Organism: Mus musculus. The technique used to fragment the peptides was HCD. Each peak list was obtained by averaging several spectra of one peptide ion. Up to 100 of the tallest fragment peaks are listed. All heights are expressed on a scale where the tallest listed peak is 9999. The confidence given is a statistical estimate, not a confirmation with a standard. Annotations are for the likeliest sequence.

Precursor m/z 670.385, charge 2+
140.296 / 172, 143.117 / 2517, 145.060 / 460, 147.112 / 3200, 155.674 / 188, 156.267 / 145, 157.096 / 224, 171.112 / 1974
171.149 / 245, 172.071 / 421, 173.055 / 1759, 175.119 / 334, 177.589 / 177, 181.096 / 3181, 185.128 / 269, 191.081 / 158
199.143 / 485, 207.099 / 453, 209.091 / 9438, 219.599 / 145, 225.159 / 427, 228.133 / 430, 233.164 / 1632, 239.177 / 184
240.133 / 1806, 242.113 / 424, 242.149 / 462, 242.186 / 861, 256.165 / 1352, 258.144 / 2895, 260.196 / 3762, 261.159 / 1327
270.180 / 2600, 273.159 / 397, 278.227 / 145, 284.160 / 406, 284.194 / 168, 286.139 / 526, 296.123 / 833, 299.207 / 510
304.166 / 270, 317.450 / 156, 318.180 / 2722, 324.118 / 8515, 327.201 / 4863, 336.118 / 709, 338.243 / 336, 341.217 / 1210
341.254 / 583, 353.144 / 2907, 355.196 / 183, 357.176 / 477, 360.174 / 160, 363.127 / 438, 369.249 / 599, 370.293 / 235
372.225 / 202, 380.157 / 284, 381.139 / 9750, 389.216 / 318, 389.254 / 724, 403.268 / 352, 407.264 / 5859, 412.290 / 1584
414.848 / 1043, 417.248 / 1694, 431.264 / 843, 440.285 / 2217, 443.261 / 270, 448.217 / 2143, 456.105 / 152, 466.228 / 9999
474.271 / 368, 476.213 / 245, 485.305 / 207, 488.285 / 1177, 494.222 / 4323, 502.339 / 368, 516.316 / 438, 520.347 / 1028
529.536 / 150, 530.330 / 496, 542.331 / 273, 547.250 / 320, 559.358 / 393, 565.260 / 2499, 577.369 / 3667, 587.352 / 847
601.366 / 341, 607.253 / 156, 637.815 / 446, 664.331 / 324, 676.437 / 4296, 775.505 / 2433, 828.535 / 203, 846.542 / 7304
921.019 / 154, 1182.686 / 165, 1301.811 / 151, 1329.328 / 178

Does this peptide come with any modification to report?
Yes. To report: cyclisation to pyroglutamate on Q1.

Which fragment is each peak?
143.117: int GI-CO, 145.060: int DG-CO, 147.112: y1, 157.096: int VG, 171.112: int GI, 171.149: int VV-CO, 173.055: int DG, 181.096: a2, 185.128: int IA, 191.081: b2-H2O, 199.143: int VV, 209.091: b2, 233.164: int IF-CO, 242.149: int GIA, 242.186: y2-H2O, 256.165: int VVG, 260.196: y2, 261.159: int IF, 270.180: int AVV, 284.194: int IAV, 286.139: int DGI, 296.123: a3, 318.180: int GIF, 324.118: b3, 327.201: int AVVG, 341.217: int GIAV, 353.144: a4, 357.176: int DGIA, 363.127: b4-H2O, 369.249: int VVGI, 381.139: b4, 389.254: y3-H2O, 407.264: y3, 417.248: int VGIF, 431.264: int GIFL, 466.228: a5, 476.213: b5-H2O, 494.222: b5, 502.339: y4-H2O, 520.347: y4, 547.250: b6-H2O, 565.260: b6, 577.369: y5, 664.331: b7, 676.437: y6, 775.505: y7, 846.542: y8

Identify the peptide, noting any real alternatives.
Q[Gln->pyro-Glu]PDGIAVVGIFLK
Certainty: 0.99

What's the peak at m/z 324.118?
The ion observed at m/z 324.118 is b3. It represents the first 3 residues (QPD), charge 1+.

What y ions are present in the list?
y1, y2, y3, y4, y5, y6, y7 and y8.